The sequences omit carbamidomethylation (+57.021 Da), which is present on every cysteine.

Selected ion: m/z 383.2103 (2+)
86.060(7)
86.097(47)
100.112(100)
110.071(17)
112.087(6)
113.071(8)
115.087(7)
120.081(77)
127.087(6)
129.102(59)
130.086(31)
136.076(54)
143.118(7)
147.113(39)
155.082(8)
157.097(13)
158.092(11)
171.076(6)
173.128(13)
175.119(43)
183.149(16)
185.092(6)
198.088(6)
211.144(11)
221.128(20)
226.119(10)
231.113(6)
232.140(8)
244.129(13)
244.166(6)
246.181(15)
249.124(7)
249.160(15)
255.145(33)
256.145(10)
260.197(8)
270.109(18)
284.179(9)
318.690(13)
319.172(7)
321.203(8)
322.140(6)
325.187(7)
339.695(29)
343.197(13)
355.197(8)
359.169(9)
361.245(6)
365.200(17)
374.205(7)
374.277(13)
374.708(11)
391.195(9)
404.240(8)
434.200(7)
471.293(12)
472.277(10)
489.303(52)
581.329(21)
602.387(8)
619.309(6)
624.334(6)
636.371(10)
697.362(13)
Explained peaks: y1 +K = 147.113, y2 +L = 260.197, y3 +T = 361.245, y5 +GY = 581.329, y6^2 +P = 339.695, b2 +SP = 185.092, b6 = 619.309, y1-18 = 129.102, y1-17 = 130.086, a2 = 157.097, p-18^2 = 374.205, internal-GYT = 322.140, L/I immonium = 86.097, Y immonium = 136.076
Putative peptide: SPGYTLK 0.95
Modifications: none; Monoisotopic mass: 764.4069 Da; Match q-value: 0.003; Protein match: Sushi repeat-containing protein SRPX (SRPX, P78539); Position in protein: 148-154; Species: Homo sapiens; Peptide ends: one end was not made by the enzyme; Order taken from the database: G3-Y4

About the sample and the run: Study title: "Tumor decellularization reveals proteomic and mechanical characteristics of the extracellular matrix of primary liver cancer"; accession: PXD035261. Organism: Homo sapiens. Digestion: trypsin. Instrument: Orbitrap Fusion Lumos (fragmentation by HCD).